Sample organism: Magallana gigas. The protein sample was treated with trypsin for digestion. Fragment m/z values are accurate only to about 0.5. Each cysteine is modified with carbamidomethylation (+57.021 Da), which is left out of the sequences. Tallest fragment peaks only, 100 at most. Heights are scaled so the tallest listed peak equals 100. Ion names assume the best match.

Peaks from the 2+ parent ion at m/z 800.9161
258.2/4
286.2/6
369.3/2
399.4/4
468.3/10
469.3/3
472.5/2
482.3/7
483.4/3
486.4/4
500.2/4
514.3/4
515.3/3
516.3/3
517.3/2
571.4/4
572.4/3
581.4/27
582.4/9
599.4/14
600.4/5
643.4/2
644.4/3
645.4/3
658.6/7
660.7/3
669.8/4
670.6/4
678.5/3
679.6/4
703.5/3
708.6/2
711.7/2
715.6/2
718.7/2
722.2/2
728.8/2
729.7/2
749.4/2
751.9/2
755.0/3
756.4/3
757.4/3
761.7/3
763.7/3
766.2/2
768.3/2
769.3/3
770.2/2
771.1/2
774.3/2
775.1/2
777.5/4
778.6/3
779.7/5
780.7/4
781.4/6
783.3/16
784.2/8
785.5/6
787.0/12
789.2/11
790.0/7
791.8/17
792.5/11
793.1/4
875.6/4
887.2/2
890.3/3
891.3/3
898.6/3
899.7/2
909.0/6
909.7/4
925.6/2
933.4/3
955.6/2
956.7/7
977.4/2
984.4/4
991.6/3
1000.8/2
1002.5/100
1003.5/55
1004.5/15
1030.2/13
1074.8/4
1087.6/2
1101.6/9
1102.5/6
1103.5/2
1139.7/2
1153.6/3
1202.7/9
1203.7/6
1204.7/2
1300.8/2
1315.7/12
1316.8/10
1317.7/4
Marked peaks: 1002.5 y9, 1003.5 y9 iso1, 581.4 b5-H2O, 791.8 prec-H2O++, 599.4 b5, 1315.7 y12, 1316.8 y12 iso1, 1101.6 y10, 582.4 b5-H2O iso1, 1202.7 y11, 482.3 b4-H2O, 1203.7 y11 iso1, 1102.5 y10 iso1, 286.2 b2, 600.4 b5 iso1, 258.2 a2, 399.4 b3, 571.4 a5, 678.5 b6-H2O, 703.5 y6, 483.4 b4-H2O iso1, 898.6 b8, 1153.6 b10-H2O, 749.4 b7-H2O
Candidates:
1. WVLTVPAMWSDPAK - 90%
Mods: none
Chemical formula: C76H113N17O19S
Calculated mass: 1599.8119 Da
Precursor error: +3.6 ppm
Share of listed intensity explained: 51%
Bonds covered: 5 of 13
Neutral mass: 1599.818 Da
Order not fixed by the main ion series: W1-V2, P6-M8, W9-K14